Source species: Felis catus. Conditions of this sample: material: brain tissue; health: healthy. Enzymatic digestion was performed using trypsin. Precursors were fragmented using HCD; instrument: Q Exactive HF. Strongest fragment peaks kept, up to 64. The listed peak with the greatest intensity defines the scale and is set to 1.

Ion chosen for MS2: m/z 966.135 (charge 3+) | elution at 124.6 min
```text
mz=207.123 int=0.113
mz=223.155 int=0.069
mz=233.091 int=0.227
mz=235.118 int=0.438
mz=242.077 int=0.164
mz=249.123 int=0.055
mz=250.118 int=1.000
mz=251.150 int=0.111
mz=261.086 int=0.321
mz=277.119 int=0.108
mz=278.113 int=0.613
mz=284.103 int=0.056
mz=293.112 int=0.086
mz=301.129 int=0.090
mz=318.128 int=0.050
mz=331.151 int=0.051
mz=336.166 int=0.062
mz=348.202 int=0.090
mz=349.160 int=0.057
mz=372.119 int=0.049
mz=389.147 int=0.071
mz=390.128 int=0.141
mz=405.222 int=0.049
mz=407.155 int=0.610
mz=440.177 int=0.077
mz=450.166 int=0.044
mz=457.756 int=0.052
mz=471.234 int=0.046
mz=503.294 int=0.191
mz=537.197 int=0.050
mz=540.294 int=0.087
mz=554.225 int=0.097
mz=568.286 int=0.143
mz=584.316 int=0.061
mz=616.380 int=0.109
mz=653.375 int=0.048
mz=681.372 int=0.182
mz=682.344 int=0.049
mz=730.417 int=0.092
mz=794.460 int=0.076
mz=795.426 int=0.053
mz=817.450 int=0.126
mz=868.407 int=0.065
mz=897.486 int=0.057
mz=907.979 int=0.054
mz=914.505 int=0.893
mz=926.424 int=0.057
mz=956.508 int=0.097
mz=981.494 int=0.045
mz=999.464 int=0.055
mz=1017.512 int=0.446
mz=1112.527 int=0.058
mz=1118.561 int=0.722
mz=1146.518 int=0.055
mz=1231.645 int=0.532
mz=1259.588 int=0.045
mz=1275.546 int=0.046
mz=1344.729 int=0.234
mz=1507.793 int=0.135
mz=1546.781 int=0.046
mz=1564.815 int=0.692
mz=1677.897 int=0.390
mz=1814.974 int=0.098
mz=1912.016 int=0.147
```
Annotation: 503.294 (y5) | 616.380 (y6 +L) | 730.417 (y7 +N) | 817.450 (y8 +S) | 914.505 (y9 +P) | 457.756 (y9²⁺) | 1017.512 (y10 +C) | 1118.561 (y11 +T) | 1231.645 (y12 +L) | 1344.729 (y13 +I) | 1507.793 (y14 +Y) | 1564.815 (y15 +G) | 1677.897 (y16 +L) | 907.979 (y17²⁺ +H) | 1912.016 (y18 +P) | 956.508 (y18²⁺) | 278.113 (b2 +NY) | 407.155 (b3 +E) | 554.225 (b4 +F) | 897.486 (y9-NH3) | 261.086 (b2-NH3) | 389.147 (b3-H2O) | 390.128 (b3-NH3) | 537.197 (b4-NH3) | 250.118 (a2) | 207.123 (internal-PH-CO) | 223.155 (internal-HL-CO) | 235.118 (internal-PH) | 249.123 (internal-EF-CO) | 251.150 (internal-HL) | 277.119 (internal-EF) | 293.112 (internal-YE) | 301.129 (internal-WN) | 318.128 (internal-MW) | 348.202 (internal-PHL) | 349.160 (internal-NPH) | 405.222 (internal-PHLG) | 471.234 (internal-HLGY) | 568.286 (internal-PHLGY) | 681.372 (internal-PHLGYI)
Top candidate: NYEFMWNPHLGYILTCPSNLGTGLR
Confidence in the match: very high, 99%
PTMs: none | Formula: C132H194N34O36S2 | Matched intensity: 85% | Taxon: Felis catus | Observed mass: 2895.383 Da | Residues whose order the peaks leave open: N1-Y2, M5-N7, G21-R25